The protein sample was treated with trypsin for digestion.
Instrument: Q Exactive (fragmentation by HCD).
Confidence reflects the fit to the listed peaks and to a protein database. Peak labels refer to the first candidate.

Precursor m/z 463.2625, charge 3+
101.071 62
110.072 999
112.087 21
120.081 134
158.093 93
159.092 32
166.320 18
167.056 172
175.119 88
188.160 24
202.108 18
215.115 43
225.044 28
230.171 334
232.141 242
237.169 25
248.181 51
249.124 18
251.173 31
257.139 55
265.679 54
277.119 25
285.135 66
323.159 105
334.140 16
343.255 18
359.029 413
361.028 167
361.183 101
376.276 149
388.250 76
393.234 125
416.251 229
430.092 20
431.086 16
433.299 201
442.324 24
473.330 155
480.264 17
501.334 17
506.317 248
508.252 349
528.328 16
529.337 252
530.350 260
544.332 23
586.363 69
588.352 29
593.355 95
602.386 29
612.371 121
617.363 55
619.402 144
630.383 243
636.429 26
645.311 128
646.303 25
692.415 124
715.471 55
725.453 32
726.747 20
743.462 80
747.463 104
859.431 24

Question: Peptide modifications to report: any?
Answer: Yes, this peptide carries a TMT 6/10/11-plex tag on the N-terminus.

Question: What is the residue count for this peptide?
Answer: The peptide has 9 residues.

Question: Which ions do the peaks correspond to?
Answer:
- 175.119: y1
- 232.141: y2
- 361.183: y3
- 508.252: y4
- 645.311: y5
- 323.159: y5 2+
- 416.251: b1
- 529.337: b2
- 630.383: b3
- 743.462: b4
- 158.093: y1-NH3
- 215.115: y2-NH3
- 612.371: b3-H2O
- 725.453: b4-H2O
- 388.250: a1
- 501.334: a2
- 602.386: a3
- 715.471: a4
- 249.124: int. FE-CO
- 257.139: int. HF-CO
- 277.119: int. FE
- 285.135: int. HF
- 334.140: int. FEG
- 110.072: imm. H
- 112.087: imm. R-NH3
- 120.081: imm. F
- 159.092: imm. W
- 230.171: whole tag

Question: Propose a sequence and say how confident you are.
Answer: [TMT6plex]-WLTLHFEGR, 99%

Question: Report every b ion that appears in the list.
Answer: b1, b2, b3 and b4.

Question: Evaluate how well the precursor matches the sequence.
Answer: Using the theoretical m/z of 463.2610, one obtains an error of +3.3 ppm.